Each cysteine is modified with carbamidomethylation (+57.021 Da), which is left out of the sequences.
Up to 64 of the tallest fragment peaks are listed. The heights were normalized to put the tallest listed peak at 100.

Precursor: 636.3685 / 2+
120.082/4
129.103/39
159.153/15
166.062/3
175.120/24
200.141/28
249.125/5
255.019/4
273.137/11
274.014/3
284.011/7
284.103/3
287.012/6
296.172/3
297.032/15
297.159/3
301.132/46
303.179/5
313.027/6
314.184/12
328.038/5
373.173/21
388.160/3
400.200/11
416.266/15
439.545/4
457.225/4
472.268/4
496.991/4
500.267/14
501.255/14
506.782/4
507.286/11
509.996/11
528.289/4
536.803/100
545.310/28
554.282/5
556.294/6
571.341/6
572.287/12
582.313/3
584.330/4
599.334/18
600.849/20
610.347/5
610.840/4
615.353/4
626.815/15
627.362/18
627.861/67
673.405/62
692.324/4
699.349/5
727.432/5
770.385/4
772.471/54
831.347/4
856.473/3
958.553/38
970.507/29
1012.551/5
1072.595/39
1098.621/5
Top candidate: AKNWVKELQR [99%]
Mass error: +6.2 ppm
Bond coverage: 9 of 9
Residues whose order the peaks leave open: none
Peaks accounted for:
120.082/4 <unassigned>
129.103/39 <unassigned>
159.153/15 <unassigned>
166.062/3 <unassigned>
175.120/24 <y1>
200.141/28 <b2>
249.125/5 <unassigned>
255.019/4 <unassigned>
273.137/11 <int(NW-28)>
274.014/3 <unassigned>
284.011/7 <unassigned>
284.103/3 <unassigned>
287.012/6 <unassigned>
296.172/3 <b3-18>
297.032/15 <unassigned>
297.159/3 <b3-17>
301.132/46 <int(NW)>
303.179/5 <y2>
313.027/6 <unassigned>
314.184/12 <b3>
328.038/5 <unassigned>
373.173/21 <unassigned>
388.160/3 <unassigned>
400.200/11 <int(NWV)>
416.266/15 <y3>
439.545/4 <unassigned>
457.225/4 <unassigned>
472.268/4 <a4>
496.991/4 <unassigned>
500.267/14 <b4>
501.255/14 <unassigned>
506.782/4 <unassigned>
507.286/11 <unassigned>
509.996/11 <unassigned>
528.289/4 <y8-17^2>
536.803/100 <y8^2>
545.310/28 <y4>
554.282/5 <unassigned>
556.294/6 <unassigned>
571.341/6 <a5>
572.287/12 <unassigned>
582.313/3 <b5-17>
584.330/4 <unassigned>
599.334/18 <b5>
600.849/20 <y9^2>
610.347/5 <unassigned>
610.840/4 <unassigned>
615.353/4 <unassigned>
626.815/15 <unassigned>
627.362/18 <prec-18^2>
627.861/67 <prec-17^2>
673.405/62 <y5>
692.324/4 <unassigned>
699.349/5 <unassigned>
727.432/5 <b6>
770.385/4 <unassigned>
772.471/54 <y6>
831.347/4 <unassigned>
856.473/3 <b7>
958.553/38 <y7>
970.507/29 <unassigned>
1012.551/5 <unassigned>
1072.595/39 <y8>
1098.621/5 <unassigned>

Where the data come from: The origin of the sample is Homo sapiens. Proteolytic enzyme: trypsin. Acquired with HCD fragmentation.